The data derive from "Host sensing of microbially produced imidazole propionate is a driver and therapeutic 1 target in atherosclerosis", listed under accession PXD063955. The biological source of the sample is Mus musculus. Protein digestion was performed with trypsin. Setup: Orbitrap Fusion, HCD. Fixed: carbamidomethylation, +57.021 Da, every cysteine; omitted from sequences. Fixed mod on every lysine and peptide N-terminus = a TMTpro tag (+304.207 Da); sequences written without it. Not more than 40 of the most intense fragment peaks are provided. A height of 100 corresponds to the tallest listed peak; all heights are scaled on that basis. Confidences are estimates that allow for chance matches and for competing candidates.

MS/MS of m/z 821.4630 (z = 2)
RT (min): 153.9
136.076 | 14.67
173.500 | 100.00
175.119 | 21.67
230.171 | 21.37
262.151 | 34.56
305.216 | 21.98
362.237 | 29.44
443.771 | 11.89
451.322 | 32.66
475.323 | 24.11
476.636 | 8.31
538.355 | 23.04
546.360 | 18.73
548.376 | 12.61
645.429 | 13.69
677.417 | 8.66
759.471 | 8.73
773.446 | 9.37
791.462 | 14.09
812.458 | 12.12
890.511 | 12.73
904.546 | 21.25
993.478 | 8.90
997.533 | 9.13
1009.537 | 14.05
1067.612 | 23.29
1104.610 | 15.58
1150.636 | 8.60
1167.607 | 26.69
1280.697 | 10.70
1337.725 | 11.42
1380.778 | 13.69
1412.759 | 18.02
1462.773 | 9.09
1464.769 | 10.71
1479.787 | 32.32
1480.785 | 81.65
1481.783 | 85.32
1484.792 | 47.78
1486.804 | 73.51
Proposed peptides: {"GLGTGTLYIAESR": "99%"}
Calculated mass: 1640.9058 Da
Error: +3.4 ppm
Explained intensity: 30%
Protein's organism: Mus musculus
Observed mass: 1640.911 Da
Residues whose order the peaks leave open: G3-T4, G5-T6, I9-E11
What each peak is:
* 175.119 = y1+
* 262.151 = y2+
* 1009.537 = y9+
* 1167.607 = y11+
* 1280.697 = y12+
* 362.237 = b1+
* 475.323 = b2+
* 791.462 = b6+
* 904.546 = b7+
* 1067.612 = b8+
* 1380.778 = b11+
* 773.446 = b6-H2O+
* 812.458 = parent-H2O++
* 136.076 = Imm-Y
* 305.216 = whole tag
Looks chimeric with: GLAVNMVDSK (2+), giving y1+ 451.322, y2+ 538.355, b3+ 546.360, b4+ 645.429, b5+ 759.471, b6+ 890.511, y6+ 997.533, b8+ 1104.610